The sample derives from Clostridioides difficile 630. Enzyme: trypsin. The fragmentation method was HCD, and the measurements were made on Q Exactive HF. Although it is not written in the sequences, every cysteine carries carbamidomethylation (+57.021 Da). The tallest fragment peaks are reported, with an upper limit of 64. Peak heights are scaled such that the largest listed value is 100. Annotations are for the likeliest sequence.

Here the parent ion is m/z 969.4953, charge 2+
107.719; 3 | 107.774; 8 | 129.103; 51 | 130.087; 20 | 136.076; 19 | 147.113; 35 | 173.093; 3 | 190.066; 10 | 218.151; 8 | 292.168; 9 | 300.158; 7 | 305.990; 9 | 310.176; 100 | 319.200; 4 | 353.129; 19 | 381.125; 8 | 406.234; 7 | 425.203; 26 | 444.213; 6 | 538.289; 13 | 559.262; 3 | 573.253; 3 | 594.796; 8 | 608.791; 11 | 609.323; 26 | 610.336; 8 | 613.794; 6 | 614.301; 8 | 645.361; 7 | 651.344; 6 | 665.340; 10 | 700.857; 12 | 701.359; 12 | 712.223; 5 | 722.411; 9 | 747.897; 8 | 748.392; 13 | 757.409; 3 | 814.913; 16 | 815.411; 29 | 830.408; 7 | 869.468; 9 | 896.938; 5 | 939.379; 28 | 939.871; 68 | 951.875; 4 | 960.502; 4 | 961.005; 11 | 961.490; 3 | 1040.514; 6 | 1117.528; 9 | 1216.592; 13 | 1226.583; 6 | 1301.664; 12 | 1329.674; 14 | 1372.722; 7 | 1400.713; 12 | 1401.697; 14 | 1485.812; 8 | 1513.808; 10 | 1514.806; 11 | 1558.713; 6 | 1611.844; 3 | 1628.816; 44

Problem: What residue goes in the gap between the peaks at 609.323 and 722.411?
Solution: A difference of 113.088 is observed; it matches leucine or isoleucine (L/I), residue mass 113.084.

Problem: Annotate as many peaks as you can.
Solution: 147.113 = y1+ +K, 310.176 = y2+ +Y, 425.203 = y3+ +D, 538.289 = y4+ +L, 609.323 = y5+ +A, 722.411 = y6+ +I, 747.897 = y13++, 869.468 = y15++ +KD, 444.213 = b4+, 573.253 = b5+ +E, 830.408 = b7+ +TR, 1117.528 = b10+ +TGE, 559.262 = b10++, 1216.592 = b11+ +V, 608.791 = b11++, 1329.674 = b12+ +I, 665.340 = b12++, 1400.713 = b13+ +A, 700.857 = b13++, 1513.808 = b14+ +L, 757.409 = b14++, 1628.816 = b15+ +D, 814.913 = b15++, 129.103 = y1-H2O+, 130.087 = y1-NH3+, 292.168 = y2-H2O+, 748.392 = b14-H2O++, 173.093 = a2+, 960.502 = precursor-H2O++, 300.158 = internal-ALD, 136.076 = immonium Y, 701.359 = b13++ iso1, 815.411 = b15++ iso1, 1514.806 = b14+ iso1

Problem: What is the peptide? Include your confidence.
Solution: AEKDETRTGEVIALDYK (firm, 99%)

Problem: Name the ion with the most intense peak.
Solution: It is y2+ at m/z 310.176: the last 2 residues (YK), charge 1+.